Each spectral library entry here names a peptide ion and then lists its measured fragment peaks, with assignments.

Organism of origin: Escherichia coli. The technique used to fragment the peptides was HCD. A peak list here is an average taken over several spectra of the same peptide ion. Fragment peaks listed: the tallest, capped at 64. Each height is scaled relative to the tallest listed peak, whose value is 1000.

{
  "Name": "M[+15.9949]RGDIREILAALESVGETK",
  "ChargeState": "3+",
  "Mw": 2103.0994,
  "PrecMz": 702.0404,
  "productMz": [147.11, 157.13, 173.09, 187.11, 197.13, 199.18, 201.09, 211.14, 215.14, 217.08, 227.10, 227.18, 242.15, 244.13, 248.16, 261.16, 298.14, 310.21, 311.17, 326.21, 338.21, 355.16, 381.25, 409.24, 434.22, 472.24, 480.28, 533.29, 620.33, 731.35, 749.37, 862.45, 933.49, 1004.53],
  "relInt": [112, 166, 33, 42, 179, 38, 53, 55, 1000, 27, 81, 43, 23, 146, 259, 200, 65, 78, 34, 51, 759, 22, 44, 555, 393, 29, 266, 161, 415, 114, 601, 716, 764, 503],
  "annotation": ["y1", "", "", "internal-SV", "", "internal-IL-CO", "", "", "", "internal-ES", "", "internal-IL", "", "", "y2", "", "", "", "", "", "", "", "", "", "y4", "", "", "y5", "y6", "y7-H2O", "y7", "y8", "y9", "y10"]
}
Probability: 99%

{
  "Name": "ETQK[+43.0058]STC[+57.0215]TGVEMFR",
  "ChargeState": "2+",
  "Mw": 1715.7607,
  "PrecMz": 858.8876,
  "productMz": [127.09, 129.07, 129.10, 131.94, 136.08, 140.07, 143.12, 146.09, 158.09, 167.08, 175.12, 185.09, 195.08, 203.10, 212.10, 213.09, 230.11, 239.15, 240.13, 283.14, 295.14, 297.12, 300.16, 305.16, 322.19, 323.14, 340.16, 341.15, 358.17, 359.16, 369.18, 370.17, 376.18, 452.21, 453.23, 495.22, 512.25, 513.24, 564.25, 582.27, 599.28, 658.31, 681.33, 734.84, 735.34, 738.36, 828.38, 837.38, 837.88, 839.41, 890.41, 982.42, 999.44, 1100.49, 1151.50, 1169.51, 1187.52, 1315.61, 1341.59, 1358.62],
  "relInt": [92, 82, 77, 30, 27, 67, 51, 131, 23, 22, 260, 55, 108, 53, 83, 106, 73, 27, 52, 43, 24, 97, 17, 35, 198, 314, 43, 322, 179, 64, 68, 24, 70, 31, 236, 98, 64, 29, 19, 350, 28, 20, 80, 25, 28, 343, 42, 22, 26, 317, 23, 27, 390, 497, 107, 46, 1000, 43, 56, 191],
  "annotation": ["", "", "", "", "", "", "", "", "y1-NH3", "", "y1", "", "", "a2", "internal-TQ-H2O", "b2-H2O", "internal-TQ", "", "", "", "", "", "internal-QK[+43.0058]", "y2-NH3", "y2", "", "", "b3-H2O", "", "b3", "", "", "", "", "y3", "", "b4-H2O", "", "y4-H2O", "y4", "b5-H2O", "", "y5", "y12-H2O^2", "y12-H2O^2 isotope", "y6", "", "", "", "y7", "", "y8-NH3", "y8", "y9", "", "y10-H2O", "y10", "", "y11-NH3", "y11"]
}
Probability: 99%

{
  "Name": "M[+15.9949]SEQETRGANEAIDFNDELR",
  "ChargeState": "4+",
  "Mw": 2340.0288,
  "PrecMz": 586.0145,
  "productMz": [100.93, 101.04, 101.07, 113.07, 113.61, 120.08, 121.50, 129.07, 155.08, 161.07, 175.12, 186.09, 198.09, 199.07, 216.10, 226.08, 233.17, 243.11, 244.09, 269.12, 288.20, 297.12, 298.10, 302.80, 316.13, 327.13, 337.11, 341.15, 344.16, 354.14, 355.13, 369.14, 372.15, 380.16, 387.20, 398.17, 408.15, 415.19, 417.25, 425.18, 426.16, 443.19, 511.25, 532.27, 539.25, 556.27, 646.32, 653.38, 734.39, 793.39, 794.39, 891.39, 892.39, 908.41, 909.42, 1004.48, 1021.50, 1022.50, 1032.48, 1092.53, 1093.54, 1204.57, 1221.58, 1222.58],
  "relInt": [30, 36, 66, 88, 35, 34, 26, 114, 38, 39, 161, 40, 26, 25, 65, 136, 26, 212, 365, 38, 123, 67, 47, 51, 65, 45, 37, 33, 73, 36, 134, 32, 174, 29, 39, 167, 92, 44, 120, 36, 177, 196, 63, 54, 34, 47, 144, 48, 77, 324, 386, 35, 38, 690, 1000, 25, 465, 878, 25, 274, 652, 41, 55, 149],
  "annotation": ["", "", "imm. Q", "", "", "imm. F", "", "", "", "", "y1", "", "", "", "", "", "", "internal-GAN", "", "", "y2", "", "", "", "", "", "", "", "", "", "", "", "internal-GANE", "", "internal-ETR", "", "", "", "y3", "", "", "", "y8^2", "y4", "", "", "y5", "", "", "y6", "", "", "", "y7", "", "", "y8", "", "", "y9", "", "", "y10", ""]
}
Probability: 99%

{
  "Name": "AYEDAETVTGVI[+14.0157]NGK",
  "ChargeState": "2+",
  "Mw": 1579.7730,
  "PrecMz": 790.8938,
  "productMz": [110.07, 120.08, 124.45, 124.47, 124.49, 124.50, 124.51, 124.51, 124.52, 124.52, 124.52, 124.53, 124.53, 124.54, 124.55, 124.55, 124.56, 124.57, 124.57, 129.10, 136.08, 147.11, 159.08, 169.10, 175.12, 185.16, 187.07, 200.10, 201.09, 204.13, 207.11, 213.16, 235.11, 240.13, 245.08, 258.11, 271.14, 293.11, 298.10, 301.15, 301.78, 318.18, 328.19, 364.15, 387.15, 408.14, 428.25, 428.29, 445.28, 479.18, 550.21, 601.37, 702.41, 756.46, 801.48, 848.37, 896.52, 902.53, 1018.48, 1031.57, 1102.61, 1210.57, 1217.64, 1346.68],
  "relInt": [127, 50, 79, 88, 111, 76, 101, 50, 141, 58, 229, 79, 277, 118, 79, 285, 259, 70, 87, 98, 741, 88, 56, 52, 71, 140, 72, 57, 76, 145, 1000, 55, 467, 56, 88, 66, 58, 97, 72, 96, 290, 388, 58, 64, 66, 121, 70, 87, 323, 133, 52, 224, 449, 174, 191, 99, 96, 306, 73, 184, 96, 52, 153, 80],
  "annotation": ["", "", "", "", "", "", "", "", "", "", "", "", "", "", "", "", "", "", "", "y1-H2O", "imm. Y", "y1", "internal-TG", "", "", "", "internal-DA", "", "internal-AE", "y2", "a2", "", "b2", "", "internal-ED", "", "", "internal-YE", "", "y3-NH3", "", "y3", "", "b3", "", "internal-YED", "y4-NH3", "", "y4", "b4", "b5", "y6", "y7", "", "y8", "", "", "y9", "", "y10", "y11", "", "y12", "y13"]
}
Probability: 99%